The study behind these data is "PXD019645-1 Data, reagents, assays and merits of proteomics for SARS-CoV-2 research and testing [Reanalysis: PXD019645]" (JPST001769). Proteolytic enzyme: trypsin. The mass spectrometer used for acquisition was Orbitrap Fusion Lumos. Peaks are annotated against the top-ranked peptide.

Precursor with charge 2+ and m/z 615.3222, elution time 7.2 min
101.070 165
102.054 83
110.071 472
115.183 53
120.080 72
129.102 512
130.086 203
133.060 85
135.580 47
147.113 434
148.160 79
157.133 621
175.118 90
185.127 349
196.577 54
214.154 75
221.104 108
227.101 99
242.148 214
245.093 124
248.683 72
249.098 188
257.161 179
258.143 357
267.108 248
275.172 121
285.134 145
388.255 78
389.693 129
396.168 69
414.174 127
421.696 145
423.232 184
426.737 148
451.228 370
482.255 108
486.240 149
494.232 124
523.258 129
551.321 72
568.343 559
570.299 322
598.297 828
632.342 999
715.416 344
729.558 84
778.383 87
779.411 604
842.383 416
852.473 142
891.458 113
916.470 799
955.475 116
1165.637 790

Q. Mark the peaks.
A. [(147.113, "y1"), (275.172, "y2"), (388.255, "y3"), (632.342, "y5"), (779.411, "y6"), (916.470, "y7"), (523.258, "y8²⁺"), (185.127, "b2"), (451.228, "b4"), (598.297, "b5"), (842.383, "b7"), (421.696, "b7²⁺"), (955.475, "b8"), (129.102, "y1-H2O"), (130.086, "y1-NH3"), (257.161, "y2-H2O"), (258.143, "y2-NH3"), (568.343, "y5-CH4SO"), (715.416, "y6-CH4SO"), (852.473, "y7-CH4SO"), (778.383, "b7-CH4SO"), (157.133, "a2"), (423.232, "a4"), (570.299, "a5"), (214.154, "LQ-CO internal"), (242.148, "LQ internal"), (245.093, "PM(+15.99) internal"), (249.098, "EH-H2O internal"), (267.108, "EH internal"), (285.134, "HF internal"), (396.168, "EHF-H2O internal"), (414.174, "EHF internal"), (486.240, "PM(+15.99)LQ internal"), (101.070, "imm Q"), (102.054, "imm E"), (110.071, "imm H"), (120.080, "imm F")]

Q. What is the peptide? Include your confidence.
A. ALEHFPM(+15.99)LQK - 0.99

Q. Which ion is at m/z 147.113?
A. m/z 147.113 is assigned as y1, that is, the last residue (K), charge 1+.

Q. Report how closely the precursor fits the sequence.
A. m/z calculated: 615.3210. Resulting error: +2.0 ppm.

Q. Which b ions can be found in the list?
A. b2, b4, b5, b7 and b8.

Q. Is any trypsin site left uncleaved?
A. Count: 0.